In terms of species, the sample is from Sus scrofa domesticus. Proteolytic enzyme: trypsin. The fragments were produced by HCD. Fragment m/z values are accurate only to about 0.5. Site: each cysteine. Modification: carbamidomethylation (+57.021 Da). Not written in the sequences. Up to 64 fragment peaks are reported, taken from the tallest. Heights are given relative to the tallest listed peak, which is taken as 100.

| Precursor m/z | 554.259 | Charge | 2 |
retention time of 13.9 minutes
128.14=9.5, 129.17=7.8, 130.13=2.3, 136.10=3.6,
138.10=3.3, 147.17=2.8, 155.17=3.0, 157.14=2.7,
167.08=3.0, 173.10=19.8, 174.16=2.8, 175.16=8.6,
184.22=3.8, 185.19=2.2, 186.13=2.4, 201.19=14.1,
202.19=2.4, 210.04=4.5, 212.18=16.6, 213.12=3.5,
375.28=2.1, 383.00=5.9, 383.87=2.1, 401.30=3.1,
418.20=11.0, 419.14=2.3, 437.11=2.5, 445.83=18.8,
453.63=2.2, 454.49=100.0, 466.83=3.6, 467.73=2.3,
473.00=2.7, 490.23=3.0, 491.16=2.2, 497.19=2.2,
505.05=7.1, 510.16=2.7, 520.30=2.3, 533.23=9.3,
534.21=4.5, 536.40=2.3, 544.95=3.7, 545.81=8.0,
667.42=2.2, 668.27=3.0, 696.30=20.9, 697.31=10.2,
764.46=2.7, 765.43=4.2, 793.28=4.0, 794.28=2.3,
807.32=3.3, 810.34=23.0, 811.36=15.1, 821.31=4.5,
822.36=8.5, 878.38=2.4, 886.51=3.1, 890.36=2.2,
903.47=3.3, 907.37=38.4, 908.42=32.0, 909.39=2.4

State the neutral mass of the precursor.
Computed: 1106.503 Da. Method: (m/z − 1.00728) × 2.

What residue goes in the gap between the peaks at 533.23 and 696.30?
The two peaks differ by 163.07; this matches tyrosine (Y), residue mass 163.06.

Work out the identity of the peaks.
175.16 (y1+), 418.20 (y3+), 533.23 (y4+), 696.30 (y5+), 810.34 (y6+), 907.37 (y7+), 454.49 (y7++), 201.19 (b2+), 157.14 (y1-H2O+), 793.28 (y6-NH3+), 890.36 (y7-NH3+), 173.10 (a2+), 136.10 (Y immonium), 419.14 (y3+ iso1), 697.31 (y5+ iso1), 794.28 (y6-NH3+ iso1), 811.36 (y6+ iso1)

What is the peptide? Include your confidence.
{"VTPNYDQDR": 0.99}

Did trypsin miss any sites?
Zero missed sites.